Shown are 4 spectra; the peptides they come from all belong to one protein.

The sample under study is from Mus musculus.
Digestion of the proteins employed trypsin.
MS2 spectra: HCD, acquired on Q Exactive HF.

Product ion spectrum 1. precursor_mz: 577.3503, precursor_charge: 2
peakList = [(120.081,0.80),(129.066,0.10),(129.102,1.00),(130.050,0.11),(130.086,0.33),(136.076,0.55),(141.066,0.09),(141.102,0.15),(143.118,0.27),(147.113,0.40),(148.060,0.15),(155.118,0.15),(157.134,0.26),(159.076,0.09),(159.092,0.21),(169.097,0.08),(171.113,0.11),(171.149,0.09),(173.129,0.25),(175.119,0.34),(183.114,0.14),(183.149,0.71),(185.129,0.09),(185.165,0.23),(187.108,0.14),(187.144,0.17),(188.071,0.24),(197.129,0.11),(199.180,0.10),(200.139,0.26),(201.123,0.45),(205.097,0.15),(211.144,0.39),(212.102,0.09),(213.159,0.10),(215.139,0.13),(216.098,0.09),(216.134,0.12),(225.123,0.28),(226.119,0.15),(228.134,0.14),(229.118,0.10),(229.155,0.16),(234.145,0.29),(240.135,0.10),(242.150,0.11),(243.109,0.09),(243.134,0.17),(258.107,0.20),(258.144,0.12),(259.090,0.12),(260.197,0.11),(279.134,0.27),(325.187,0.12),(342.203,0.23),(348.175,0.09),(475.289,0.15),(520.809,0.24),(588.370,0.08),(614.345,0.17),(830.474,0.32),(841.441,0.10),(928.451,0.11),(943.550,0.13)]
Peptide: LPINQIAAVSK (very high)
Annotation: y1-H2O = 129.102, a2 = 183.149, y1 = 147.113, b2 = 211.144, y1-NH3 = 130.086, y8 = 830.474, y2 = 234.145, y10++ = 520.809, y5 = 475.289, y9 = 943.550, int AVS = 258.144, int PIN = 325.187, y2-H2O = 216.134, int AAV = 242.150, int AVS-H2O = 240.135, y6 = 588.370

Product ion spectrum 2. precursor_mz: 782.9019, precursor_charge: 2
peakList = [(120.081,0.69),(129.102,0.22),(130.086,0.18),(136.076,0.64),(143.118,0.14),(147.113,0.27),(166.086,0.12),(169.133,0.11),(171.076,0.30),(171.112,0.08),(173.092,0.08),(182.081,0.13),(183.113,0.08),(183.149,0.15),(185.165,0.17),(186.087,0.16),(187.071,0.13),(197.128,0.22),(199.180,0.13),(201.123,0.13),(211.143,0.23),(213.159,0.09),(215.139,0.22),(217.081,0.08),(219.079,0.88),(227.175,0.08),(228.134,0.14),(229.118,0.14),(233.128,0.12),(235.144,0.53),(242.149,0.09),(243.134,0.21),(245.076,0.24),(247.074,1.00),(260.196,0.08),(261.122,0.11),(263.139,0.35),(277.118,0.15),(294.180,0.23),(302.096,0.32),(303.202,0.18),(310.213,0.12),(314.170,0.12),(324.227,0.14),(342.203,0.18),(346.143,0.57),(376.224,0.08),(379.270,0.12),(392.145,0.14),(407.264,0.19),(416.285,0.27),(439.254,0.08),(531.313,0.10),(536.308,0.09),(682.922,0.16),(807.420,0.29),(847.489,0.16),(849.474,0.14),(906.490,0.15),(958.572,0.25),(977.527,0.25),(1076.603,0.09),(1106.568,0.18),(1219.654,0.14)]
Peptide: DMVIEAVFEDLGVK (very high)
Annotation: b2 = 247.074, a2 = 219.079, immonium F = 120.081, b3 = 346.143, y7 = 807.420, y4 = 416.285, y1 = 147.113, y9 = 977.527, y1-H2O = 129.102, y10 = 1106.568, y3 = 303.202, y1-NH3 = 130.086, int VIE = 342.203, y8 = 906.490, int FED = 392.145, y11 = 1219.654, int IEA = 314.170, y5 = 531.313

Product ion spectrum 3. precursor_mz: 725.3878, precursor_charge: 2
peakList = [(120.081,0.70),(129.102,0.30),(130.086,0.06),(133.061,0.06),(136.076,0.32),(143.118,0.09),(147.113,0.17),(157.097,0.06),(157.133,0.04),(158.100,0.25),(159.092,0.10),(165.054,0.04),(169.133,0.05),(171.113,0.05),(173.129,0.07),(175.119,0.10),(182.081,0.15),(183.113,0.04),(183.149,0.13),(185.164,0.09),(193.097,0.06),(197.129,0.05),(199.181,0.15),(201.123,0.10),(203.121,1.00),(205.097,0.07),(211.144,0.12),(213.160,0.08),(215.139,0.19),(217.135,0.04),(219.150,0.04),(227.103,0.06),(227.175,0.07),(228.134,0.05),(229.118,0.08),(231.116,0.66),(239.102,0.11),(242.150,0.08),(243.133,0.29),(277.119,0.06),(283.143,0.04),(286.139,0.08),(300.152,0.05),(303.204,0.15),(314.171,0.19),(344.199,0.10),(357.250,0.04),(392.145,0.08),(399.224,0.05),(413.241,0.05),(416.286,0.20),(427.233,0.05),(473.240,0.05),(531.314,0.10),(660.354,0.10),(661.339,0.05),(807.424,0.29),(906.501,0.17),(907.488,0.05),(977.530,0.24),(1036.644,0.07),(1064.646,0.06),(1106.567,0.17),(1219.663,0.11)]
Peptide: MVIEAVFEDLGVK (very high)
Annotation: a2 = 203.121, immonium F = 120.081, b2 = 231.116, y1-H2O = 129.102, int IE = 243.133, y7 = 807.424, y9 = 977.530, y4 = 416.286, int IEA = 314.171, int IE-CO = 215.139, y10 = 1106.567, y8 = 906.501, y1 = 147.113, y3 = 303.204, y11 = 1219.663, b3 = 344.199, y5 = 531.314, int DL-CO = 201.123, y6 = 660.354, int VI-CO = 185.164, int AV-CO = 143.118, int DL = 229.118, int DLG = 286.139, int FED = 392.145, int VI = 213.160, y1-NH3 = 130.086, int FE = 277.119, int GV = 157.097, int VIEA = 413.241, int AV = 171.113, b4 = 473.240, int EAV = 300.152

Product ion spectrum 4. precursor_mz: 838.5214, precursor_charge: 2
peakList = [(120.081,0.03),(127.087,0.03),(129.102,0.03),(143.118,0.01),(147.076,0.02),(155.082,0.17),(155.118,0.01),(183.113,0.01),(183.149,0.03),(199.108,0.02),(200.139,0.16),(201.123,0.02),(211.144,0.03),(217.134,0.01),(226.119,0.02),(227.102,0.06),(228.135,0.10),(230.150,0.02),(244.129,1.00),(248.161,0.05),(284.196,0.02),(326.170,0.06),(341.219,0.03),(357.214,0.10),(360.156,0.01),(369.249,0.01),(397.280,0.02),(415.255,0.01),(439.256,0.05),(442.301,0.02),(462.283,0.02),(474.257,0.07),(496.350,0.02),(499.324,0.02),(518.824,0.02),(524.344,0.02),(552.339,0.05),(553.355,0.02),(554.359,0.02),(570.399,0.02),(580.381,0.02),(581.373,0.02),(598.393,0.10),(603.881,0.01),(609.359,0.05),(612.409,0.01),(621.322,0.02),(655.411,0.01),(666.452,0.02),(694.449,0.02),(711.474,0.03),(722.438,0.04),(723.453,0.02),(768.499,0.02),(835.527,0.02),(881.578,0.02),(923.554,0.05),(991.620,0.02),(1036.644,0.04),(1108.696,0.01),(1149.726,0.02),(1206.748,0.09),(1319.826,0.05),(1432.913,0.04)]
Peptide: KTVLGVPEVLLGILPGA (very high)
Annotation: y3 = 244.129, int PG = 155.082, y4 = 357.214, b6 = 598.393, b12 = 1206.748, int VPE = 326.170, int PE = 227.102, b13 = 1319.826, int PEVLL = 552.339, int PEVLLG = 609.359, b9 = 923.554, int PEVL = 439.256, b10 = 1036.644, b14 = 1432.913, int PG-CO = 127.087, int LP-CO = 183.149, int LP = 211.144, b6-H2O = 580.381, int LLG = 284.196, b4 = 442.301, b11 = 1149.726, int PE-CO = 199.108, int TV = 201.123, a6 = 570.399, int LLGI = 397.280, b5 = 499.324, b10++ = 518.824, b2 = 230.150, y3-H2O = 226.119, y2 = 147.076, b9++ = 462.283, int TV-H2O = 183.113, b12++ = 603.881, int VLGV = 369.249

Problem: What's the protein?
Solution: Trifunctional enzyme subunit alpha, mitochondrial (Hadha, Q8BMS1).

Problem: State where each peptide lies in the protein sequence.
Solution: KTVLGVPEVLLGILPGA (166-182), DMVIEAVFEDLGVK (442-455), MVIEAVFEDLGVK (443-455), LPINQIAAVSK (479-489).

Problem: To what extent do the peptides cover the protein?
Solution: The peptides include 42 of the 763 residues of the protein (6%).